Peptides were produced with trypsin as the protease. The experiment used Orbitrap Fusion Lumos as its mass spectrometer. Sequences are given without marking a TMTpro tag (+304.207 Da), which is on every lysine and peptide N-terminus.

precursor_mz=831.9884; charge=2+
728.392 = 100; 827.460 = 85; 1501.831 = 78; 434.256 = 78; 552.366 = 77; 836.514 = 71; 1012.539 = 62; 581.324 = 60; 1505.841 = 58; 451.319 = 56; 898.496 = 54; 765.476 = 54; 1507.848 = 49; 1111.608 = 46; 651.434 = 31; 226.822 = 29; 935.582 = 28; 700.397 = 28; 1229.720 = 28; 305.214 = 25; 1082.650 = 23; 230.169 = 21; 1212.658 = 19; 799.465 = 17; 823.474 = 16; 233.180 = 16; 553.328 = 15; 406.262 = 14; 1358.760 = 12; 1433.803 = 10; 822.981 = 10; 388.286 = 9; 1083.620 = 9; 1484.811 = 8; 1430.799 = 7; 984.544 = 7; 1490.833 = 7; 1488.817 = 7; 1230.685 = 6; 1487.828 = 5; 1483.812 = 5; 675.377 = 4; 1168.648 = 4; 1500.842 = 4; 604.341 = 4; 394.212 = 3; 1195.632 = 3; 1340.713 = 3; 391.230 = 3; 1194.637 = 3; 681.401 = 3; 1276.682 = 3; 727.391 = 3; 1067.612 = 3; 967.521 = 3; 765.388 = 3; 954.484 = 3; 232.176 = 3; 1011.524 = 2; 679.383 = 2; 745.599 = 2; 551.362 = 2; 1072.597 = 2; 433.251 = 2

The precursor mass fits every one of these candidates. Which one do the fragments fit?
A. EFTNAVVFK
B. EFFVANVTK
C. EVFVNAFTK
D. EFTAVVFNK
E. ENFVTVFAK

B, that is, EFFVANVTK. Matching the b and y ions to the spectrum gives 6 for A, 16 for B, 6 for C, 7 for D and 4 for E.

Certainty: 0.99
Fragment annotation:
whole tag	305.21
int FFV	394.21
a1	406.26
b1	434.26
y1	451.32
y2	552.37
a2	553.33
b2	581.32
y3	651.43
a3	700.40
b3	728.39
y4	765.48
a4	799.47
p-H2O^2	822.98
p-NH3^2	823.47
b4	827.46
y5	836.51
b5	898.50
y6	935.58
a6	984.54
b6	1012.54
y7	1082.65
b7	1111.61
b8-H2O	1194.64
b8-NH3	1195.63
b8	1212.66
y8	1229.72